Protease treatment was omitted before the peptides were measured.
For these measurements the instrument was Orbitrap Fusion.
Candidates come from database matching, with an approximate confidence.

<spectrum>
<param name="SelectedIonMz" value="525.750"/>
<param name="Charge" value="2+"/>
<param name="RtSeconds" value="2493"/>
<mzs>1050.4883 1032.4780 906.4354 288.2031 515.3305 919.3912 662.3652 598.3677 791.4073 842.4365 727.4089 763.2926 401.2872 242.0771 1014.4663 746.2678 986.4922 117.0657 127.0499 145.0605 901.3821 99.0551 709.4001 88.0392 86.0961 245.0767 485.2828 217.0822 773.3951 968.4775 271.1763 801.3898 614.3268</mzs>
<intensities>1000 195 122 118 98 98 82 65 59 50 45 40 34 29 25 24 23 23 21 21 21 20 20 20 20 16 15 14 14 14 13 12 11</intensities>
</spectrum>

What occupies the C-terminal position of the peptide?
L/I = leucine or isoleucine.

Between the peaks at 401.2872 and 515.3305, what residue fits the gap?
The step is 114.0433; asparagine (N) has residue mass 114.0429 and matches it.

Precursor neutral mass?
1049.485 Da [(m/z − 1.00728) × 2].

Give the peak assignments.
imm L/I 86.0961; imm D 88.0392; a2 117.0657; b2-H2O 127.0499; b2 145.0605; b3-H2O 242.0771; y2-NH3 271.1763; y2 288.2031; y3 401.2872; y4 515.3305; y5-CH4SO 598.3677; y5 662.3652; y6-CH4SO 727.4089; b7-NH3 746.2678; b7 763.2926; y6-H2O 773.3951; y6 791.4073; y7-CH4SO 842.4365; b8-H2O 901.3821; y7 906.4354; b8 919.3912; prec 1050.4883

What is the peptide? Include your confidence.
GSDEM[Oxidation]NIRL
Reliability: 99%